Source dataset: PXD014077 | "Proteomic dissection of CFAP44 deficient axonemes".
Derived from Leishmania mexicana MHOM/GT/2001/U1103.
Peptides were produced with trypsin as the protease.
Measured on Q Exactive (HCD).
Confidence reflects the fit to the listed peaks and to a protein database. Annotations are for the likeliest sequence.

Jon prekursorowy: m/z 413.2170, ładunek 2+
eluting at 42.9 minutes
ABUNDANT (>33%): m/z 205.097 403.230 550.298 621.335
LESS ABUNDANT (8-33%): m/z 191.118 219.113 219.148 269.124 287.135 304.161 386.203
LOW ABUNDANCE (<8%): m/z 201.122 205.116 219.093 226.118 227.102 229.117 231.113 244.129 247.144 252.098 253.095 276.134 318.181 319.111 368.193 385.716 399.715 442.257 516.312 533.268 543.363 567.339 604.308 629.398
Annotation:
304.161  y2+ +ER
403.230  y3+ +V
550.298  y4+ +F
621.335  y5+ +A
205.097  b2+ +GF
276.134  b3+ +A
287.135  y2-NH3+
386.203  y3-NH3+
533.268  y4-NH3+
604.308  y5-NH3+
191.118  FA-CO internal
201.122  VE-CO internal
219.113  FA internal
219.148  FV-CO internal
229.117  VE internal
247.144  FV internal
318.181  AFV internal
Assignment: GFAFVER
Match probability: 0.99
Modified residues: none | Elemental formula: C39H56N10O10 | Calculated monoisotopic mass: 824.4181 Da | Source protein: DM10 domain-containing protein (LMXM_33_2980, E9B587) | Protein positions: 164-170 | Organism: Leishmania mexicana